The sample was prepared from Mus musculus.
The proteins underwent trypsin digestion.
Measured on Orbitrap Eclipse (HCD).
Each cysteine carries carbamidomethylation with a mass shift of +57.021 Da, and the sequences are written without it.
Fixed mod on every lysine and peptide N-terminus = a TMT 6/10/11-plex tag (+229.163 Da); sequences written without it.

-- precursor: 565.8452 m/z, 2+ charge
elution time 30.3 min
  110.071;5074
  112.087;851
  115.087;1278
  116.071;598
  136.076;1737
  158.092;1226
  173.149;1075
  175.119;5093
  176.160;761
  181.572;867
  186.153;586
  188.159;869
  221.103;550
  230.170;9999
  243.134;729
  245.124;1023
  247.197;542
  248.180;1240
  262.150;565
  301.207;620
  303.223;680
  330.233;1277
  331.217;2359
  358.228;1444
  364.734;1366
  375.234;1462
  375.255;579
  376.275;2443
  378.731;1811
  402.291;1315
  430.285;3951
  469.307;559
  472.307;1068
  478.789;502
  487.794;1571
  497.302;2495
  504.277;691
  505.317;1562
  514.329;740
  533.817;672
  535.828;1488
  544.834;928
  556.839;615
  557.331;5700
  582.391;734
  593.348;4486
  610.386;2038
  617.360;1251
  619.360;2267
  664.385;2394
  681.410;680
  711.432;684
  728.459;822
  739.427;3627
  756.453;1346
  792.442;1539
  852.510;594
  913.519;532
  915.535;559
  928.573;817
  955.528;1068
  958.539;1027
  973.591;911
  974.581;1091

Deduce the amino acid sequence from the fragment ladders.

The precursor is at m/z 565.8452, its charge is 2+, and its neutral mass is 1129.676 Da.

y-ion series, C-terminus onward, starting at 19.018 (water plus a proton):
y1 175.119: +156.101 = R
y2 262.150: +87.031 = S
y3 375.234: +113.084 = L/I
y4 504.277: +129.043 = E
y5 617.360: +113.083 = L/I
The whole peptide (MH+) lies 513.32 above the last y ion, matching possibly Q + R, after taking off the terminal +229.16

Starting from a proton (1.007), the b series reads from the N-terminus:
b1 358.228: +357.221 = Q with the terminal +229.16
b2 514.329: +156.101 = R
b4 756.453: +242.124 = possibly E + L/I
From the final b ion to the whole peptide (MH+ minus water): 356.22 = residues not identified by this step

QRIEISR is the matched peptide, and its calculated mass is 1129.677 Da. The ladders do not distinguish L from I.

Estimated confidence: very strong
Assignments: 175.119 [y1 +R], 262.150 [y2 +S], 375.234 [y3 +I], 504.277 [y4 +E], 617.360 [y5 +I], 358.228 [b1 +Q], 514.329 [b2 +R], 756.453 [b4 +IE], 378.731 [b4++], 478.789 [b6++ +IS], 158.092 [y1-NH3], 245.124 [y2-NH3], 497.302 [b2-NH3], 610.386 [b3-NH3], 739.427 [b4-NH3], 852.510 [b5-NH3], 330.233 [a1], 728.459 [a4], 556.839 [precursor-H2O++], 557.331 [precursor-NH3++], 112.087 [imm R-NH3], 230.170 [tag ion]